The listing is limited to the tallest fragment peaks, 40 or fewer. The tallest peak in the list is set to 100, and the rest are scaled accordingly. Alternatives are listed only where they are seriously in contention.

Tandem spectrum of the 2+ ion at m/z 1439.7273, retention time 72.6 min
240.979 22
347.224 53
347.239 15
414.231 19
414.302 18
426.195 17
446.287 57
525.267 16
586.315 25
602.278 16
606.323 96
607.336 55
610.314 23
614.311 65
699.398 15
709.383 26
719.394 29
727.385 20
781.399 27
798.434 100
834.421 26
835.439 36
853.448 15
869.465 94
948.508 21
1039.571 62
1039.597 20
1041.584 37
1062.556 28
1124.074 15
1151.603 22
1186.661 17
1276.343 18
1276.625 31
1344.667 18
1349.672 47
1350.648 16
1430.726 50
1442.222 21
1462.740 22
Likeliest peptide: NLVSEAIAAGIFNDLGSGSNIDLC[Carbamidomethyl]VISK selected as M+1 [medium, 75%]; NLVSEAIAAGIFN[Deamidated]DLGSGSNIDLC[Carbamidomethyl]VISK [very low, 10%]
From protein: Proteasome subunit beta type-7 (PSMB7, Q99436); Protein positions: 196-223; Taxon: Homo sapiens
Fragment ions (best match):
* 347.224 = y3
* 414.231 = b4
* 446.287 = y4
* 525.267 = b5-H2O
* 586.315 = a6
* 606.323 = y5
* 614.311 = b6
* 699.398 = a7
* 709.383 = b7-H2O
* 719.394 = y6
* 727.385 = b7
* 781.399 = b8-NH3
* 798.434 = b8
* 834.421 = y7
* 869.465 = b9
* 1039.571 = b11
* 1124.074 = y22-NH3++
* 1186.661 = b12
* 1349.672 = y13
* 1430.726 = parent-NH3++
* 1462.740 = y14

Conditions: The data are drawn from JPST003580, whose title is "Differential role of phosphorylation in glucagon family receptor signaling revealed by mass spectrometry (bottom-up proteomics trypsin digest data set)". The sample was prepared from Homo sapiens. Enzymatic digestion was performed using trypsin.